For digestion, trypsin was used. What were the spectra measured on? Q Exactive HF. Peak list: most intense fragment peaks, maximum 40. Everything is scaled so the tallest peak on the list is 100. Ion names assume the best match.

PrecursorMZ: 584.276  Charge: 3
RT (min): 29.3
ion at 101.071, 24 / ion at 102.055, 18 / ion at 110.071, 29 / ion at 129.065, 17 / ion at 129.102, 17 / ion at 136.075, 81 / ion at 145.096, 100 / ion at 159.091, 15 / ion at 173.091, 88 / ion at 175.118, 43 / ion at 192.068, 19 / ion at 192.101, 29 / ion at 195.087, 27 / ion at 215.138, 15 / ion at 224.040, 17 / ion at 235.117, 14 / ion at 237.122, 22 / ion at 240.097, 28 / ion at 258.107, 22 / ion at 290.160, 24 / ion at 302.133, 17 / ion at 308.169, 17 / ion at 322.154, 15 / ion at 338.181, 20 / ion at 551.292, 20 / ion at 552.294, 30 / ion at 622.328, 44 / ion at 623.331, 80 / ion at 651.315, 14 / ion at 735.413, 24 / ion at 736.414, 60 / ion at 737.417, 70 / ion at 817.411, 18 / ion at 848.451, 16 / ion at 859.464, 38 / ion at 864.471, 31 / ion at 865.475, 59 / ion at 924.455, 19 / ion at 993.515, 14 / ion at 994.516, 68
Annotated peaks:
| m/z | ion |
|---|---|
| 101.07 | Imm-Q |
| 102.06 | Imm-E |
| 110.07 | Imm-H |
| 129.10 | y1-H2O |
| 136.08 | Imm-Y |
| 159.09 | Imm-W |
| 237.12 | a2 |
| 651.32 | y11^2 |
Match: YTANPHYWQGEVASK
Estimated probability: 60%
Alternatives: anything else - 40%
Measured neutral mass: 1749.806 Da
Probably co-isolated: TAEQLANVYR (2+, m/z 582.80): b2 173.09, y1 175.12, b3 302.13, y2 338.18, y4 551.29, y5 622.33, y6 735.41